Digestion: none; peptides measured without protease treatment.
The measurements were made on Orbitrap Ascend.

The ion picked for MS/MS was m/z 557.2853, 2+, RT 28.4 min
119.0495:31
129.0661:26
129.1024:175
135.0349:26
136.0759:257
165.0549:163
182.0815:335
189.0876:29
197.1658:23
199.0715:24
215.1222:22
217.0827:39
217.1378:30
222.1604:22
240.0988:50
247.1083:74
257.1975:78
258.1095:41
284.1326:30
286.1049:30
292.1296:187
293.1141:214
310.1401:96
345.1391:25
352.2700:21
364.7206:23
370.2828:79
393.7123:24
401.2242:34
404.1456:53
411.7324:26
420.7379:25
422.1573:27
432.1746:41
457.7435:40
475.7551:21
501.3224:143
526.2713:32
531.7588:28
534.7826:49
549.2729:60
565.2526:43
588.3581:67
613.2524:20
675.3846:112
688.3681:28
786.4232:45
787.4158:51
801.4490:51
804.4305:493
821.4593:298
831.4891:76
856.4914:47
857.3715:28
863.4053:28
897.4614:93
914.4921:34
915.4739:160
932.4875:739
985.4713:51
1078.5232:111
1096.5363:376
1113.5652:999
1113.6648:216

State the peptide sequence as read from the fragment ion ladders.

The neutral mass of the precursor (m/z 557.2853, 2+) is 1112.556 Da.

The y ions, taken from the C-terminus, build up from water plus a proton (19.018):
y1 182.0815: +163.0637 = Y
y2 310.1401: +128.0586 = Q
y 613.2524: +303.1123 = a gap that this step does not resolve
y 857.3715: +244.1191 = tentatively F + P, or L/I + M, order unknown
y 985.4713: +128.0998 = K
Whole peptide (MH+) minus the last y ion: 128.09 = K

Here is the b series, read from the N-terminus and starting from a proton (1.007):
b2 257.1975: +256.1902 = tentatively K + K
b3 370.2828: +113.0853 = L/I
b4 501.3224: +131.0396 = M
b5 588.3581: +87.0357 = S
b6 675.3846: +87.0265 = S
b7 804.4305: +129.0459 = E
b8 932.4875: +128.0570 = Q
Step from the final b ion to the whole peptide (MH+ - H2O): 163.07 = Y

The match is the peptide KKLMSSEQY. Its calculated mass is 1112.554 Da. The masses do not tell L from I, so that choice is not read from the ladders.

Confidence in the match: 0.99
Peak identities: 1113.5652 (precursor), 932.4875 (b8), 804.4305 (b7), 182.0815 (y1), 136.0759 (imm Y), 293.1141 (y2-NH3), 292.1296 (y2-H2O), 501.3224 (b4), 675.3846 (b6), 310.1401 (y2), 370.2828 (b3), 257.1975 (b2), 588.3581 (b5), 985.4713 (y8), 240.0988 (internal EQ-H2O), 786.4232 (b7-H2O), 258.1095 (internal EQ), 432.1746 (internal SSEQ), 457.7435 (b8-H2O^2), 217.0827 (internal SE), 189.0876 (internal SE-CO), 857.3715 (y7), 422.1573 (y3-NH3), 345.1391 (internal SEQ), 393.7123 (b7-H2O^2), 199.0715 (internal SE-H2O), 352.2700 (b3-H2O), 613.2524 (y5)